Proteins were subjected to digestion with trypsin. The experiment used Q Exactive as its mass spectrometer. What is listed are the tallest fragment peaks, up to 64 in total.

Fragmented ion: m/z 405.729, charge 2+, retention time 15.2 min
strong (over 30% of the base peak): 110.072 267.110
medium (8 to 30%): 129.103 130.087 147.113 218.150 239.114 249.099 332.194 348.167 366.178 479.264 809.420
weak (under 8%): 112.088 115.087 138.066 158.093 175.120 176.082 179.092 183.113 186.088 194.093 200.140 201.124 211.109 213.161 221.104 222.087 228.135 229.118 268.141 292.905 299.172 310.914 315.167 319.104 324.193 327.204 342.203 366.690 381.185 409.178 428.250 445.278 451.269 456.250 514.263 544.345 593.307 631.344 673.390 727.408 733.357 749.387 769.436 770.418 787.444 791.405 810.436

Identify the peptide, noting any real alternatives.
1) HEVLNAK [99%]

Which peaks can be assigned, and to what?
ion	m/z
imm. H	110.072
y1-H2O	129.103
y1-NH3	130.087
y1	147.113
int(NA-CO)	158.093
int(NA)	186.088
y2-H2O	200.140
y2-NH3	201.124
int(EV-H2O)	211.109
int(VL)	213.161
y2	218.150
int(LN)	228.135
int(EV)	229.118
a2	239.114
b2-H2O	249.099
b2	267.110
int(LNA)	299.172
y3-NH3	315.167
int(EVL-H2O)	324.193
int(VLN)	327.204
y3	332.194
int(EVL)	342.203
b3-H2O	348.167
b3	366.178
y4-NH3	428.250
y4	445.278
a4	451.269
int(EVLN)	456.250
b4	479.264
y5	544.345
b5	593.307
y6	673.390